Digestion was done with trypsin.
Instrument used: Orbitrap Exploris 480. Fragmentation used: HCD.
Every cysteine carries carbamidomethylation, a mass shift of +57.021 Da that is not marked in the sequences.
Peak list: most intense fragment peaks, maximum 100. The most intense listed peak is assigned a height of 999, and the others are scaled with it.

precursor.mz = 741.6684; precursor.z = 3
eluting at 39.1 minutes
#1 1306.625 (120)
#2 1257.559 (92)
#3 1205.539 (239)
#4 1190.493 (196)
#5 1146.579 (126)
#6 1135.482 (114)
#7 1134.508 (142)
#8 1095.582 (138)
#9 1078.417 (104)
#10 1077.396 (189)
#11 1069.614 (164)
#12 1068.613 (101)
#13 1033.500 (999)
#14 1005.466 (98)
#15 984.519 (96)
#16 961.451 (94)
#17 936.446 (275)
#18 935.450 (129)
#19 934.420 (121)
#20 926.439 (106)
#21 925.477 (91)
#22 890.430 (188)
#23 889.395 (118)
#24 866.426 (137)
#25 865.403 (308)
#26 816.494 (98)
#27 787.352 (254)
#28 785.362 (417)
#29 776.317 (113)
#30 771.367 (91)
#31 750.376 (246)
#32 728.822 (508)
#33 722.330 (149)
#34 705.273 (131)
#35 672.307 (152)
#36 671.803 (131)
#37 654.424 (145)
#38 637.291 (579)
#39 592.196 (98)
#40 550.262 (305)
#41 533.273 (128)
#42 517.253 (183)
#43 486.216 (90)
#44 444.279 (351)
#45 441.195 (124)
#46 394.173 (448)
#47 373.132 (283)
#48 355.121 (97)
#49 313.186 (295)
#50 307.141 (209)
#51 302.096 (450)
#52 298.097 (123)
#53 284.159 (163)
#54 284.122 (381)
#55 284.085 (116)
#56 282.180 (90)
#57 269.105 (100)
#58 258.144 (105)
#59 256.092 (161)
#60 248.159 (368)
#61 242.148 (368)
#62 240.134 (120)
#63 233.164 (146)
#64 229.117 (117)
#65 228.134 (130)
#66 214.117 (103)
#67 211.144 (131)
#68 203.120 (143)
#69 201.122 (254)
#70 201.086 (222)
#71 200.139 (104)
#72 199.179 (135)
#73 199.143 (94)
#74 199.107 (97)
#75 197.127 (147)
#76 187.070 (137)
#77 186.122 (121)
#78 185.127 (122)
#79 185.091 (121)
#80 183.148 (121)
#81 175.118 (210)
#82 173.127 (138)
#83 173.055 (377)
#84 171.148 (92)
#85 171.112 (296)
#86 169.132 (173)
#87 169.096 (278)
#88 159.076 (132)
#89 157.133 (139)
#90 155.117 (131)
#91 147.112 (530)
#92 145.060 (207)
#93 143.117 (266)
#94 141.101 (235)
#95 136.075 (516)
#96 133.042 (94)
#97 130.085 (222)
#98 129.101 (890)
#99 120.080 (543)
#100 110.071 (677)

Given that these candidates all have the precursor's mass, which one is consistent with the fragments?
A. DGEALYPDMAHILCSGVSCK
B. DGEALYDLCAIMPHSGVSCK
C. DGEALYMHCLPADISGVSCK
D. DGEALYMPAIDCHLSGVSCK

Best fit: C
Counting the matched b and y ions gives 10 for A, 10 for B, 20 for C and 12 for D.

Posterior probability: 99%
Fragment annotation: 1033.500 (y10) | 129.101 (y1-H2O) | 110.071 (imm(H)) | 637.291 (y6) | 147.112 (y1) | 136.075 (imm(Y)) | 302.096 (b3) | 394.173 (y3) | 284.122 (int PAD) | 173.055 (b2) | 865.403 (y8) | 550.262 (y5) | 373.132 (b4) | 936.446 (y9) | 750.376 (y7) | 130.085 (y1-NH3) | 307.141 (y2) | 145.060 (a2) | 1190.493 (b10) | 1077.396 (b9) | 517.253 (y10++) | 722.330 (y13++) | 1146.579 (y11) | 240.134 (int ISG-H2O) | 1306.625 (y12) | 284.085 (b3-H2O) | 258.144 (int ISG) | 592.196 (int YMHC) | 355.121 (b4-H2O) | 961.451 (y17++) | 133.042 (imm(C(cam))) | 282.180 (int LPA) | 486.216 (b5)
Another precursor seems to contribute: SREDAIDFAEAHNIPIPVTK, charge 3, m/z 741.72; its peaks: 248.159 (y2) | 444.279 (y4) | 787.352 (b7) | 934.420 (b8) | 1205.539 (b11)